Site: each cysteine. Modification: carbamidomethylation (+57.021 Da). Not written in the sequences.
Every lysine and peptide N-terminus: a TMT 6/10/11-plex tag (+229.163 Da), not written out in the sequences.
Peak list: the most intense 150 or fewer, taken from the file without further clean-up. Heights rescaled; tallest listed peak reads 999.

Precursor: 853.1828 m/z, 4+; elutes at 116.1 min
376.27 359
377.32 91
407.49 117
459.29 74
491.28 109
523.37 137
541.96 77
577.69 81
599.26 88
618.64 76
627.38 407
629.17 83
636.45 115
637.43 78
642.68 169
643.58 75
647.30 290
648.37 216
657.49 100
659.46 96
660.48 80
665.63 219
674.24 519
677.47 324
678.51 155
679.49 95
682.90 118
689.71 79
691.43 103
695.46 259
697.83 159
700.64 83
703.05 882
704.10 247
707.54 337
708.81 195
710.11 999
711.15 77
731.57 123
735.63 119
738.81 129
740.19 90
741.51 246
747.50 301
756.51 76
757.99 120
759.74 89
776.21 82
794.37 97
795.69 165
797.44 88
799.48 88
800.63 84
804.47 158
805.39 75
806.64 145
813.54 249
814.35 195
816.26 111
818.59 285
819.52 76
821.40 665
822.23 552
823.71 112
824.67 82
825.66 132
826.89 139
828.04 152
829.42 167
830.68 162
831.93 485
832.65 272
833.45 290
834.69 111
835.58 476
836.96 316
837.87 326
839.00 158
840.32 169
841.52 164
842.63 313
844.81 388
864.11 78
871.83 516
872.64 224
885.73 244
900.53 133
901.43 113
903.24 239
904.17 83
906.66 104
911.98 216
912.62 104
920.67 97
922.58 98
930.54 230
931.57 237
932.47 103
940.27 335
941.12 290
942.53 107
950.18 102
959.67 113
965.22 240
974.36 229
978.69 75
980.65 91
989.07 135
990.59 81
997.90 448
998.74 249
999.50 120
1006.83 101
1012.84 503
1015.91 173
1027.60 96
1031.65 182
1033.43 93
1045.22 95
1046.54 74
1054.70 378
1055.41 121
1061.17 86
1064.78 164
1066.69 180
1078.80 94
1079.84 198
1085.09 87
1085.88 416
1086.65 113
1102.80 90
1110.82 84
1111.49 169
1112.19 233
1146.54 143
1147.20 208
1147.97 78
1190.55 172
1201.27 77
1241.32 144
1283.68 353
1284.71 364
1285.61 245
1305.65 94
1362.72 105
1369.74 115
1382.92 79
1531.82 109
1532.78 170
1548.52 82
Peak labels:
mz,ion
376.27,y1
491.28,y2
677.47,y3
840.32,y4
1283.68,y7
871.83,y9^2
940.27,y10^2
997.90,y11^2
703.05,y12^3
1146.54,y14^2
647.30,b4
930.54,b7
1031.65,b8
1531.82,b13
885.73,b15^2
710.11,b16^3
377.32,y1 isotope
678.51,y3 isotope
Shortlist: {"ENSSPSVTSANLDHTKPCWYWDK": "99%"}
Chemical formula: C143[13C]12H232N35[15N]3O46S; Calculated mass: 3408.7017 Da; Error: +0.1 ppm; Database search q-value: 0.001; Protein match: Cyclin-K (CCNK, O75909); Organism: Homo sapiens; Order taken from the database: E1-S4, P5-V7, A10-N11, P17-W19

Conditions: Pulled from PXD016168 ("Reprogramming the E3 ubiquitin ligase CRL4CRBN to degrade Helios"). Species: Homo sapiens. Sample details: run type: fraction series; strain: Jurkat; material: cells; health: T-cell acute lymphoblastic leukemia cell line; time: 4 hours; tmt channels: vehicle (DMSO) x3, ALV1 1 µM, ALV2 1 µM; fraction: 15. The proteins were cleaved with trypsin. Spectra from Orbitrap Fusion Lumos, fragmentation method CID. Fragments were measured at unit resolution, so match them within 0.5 m/z.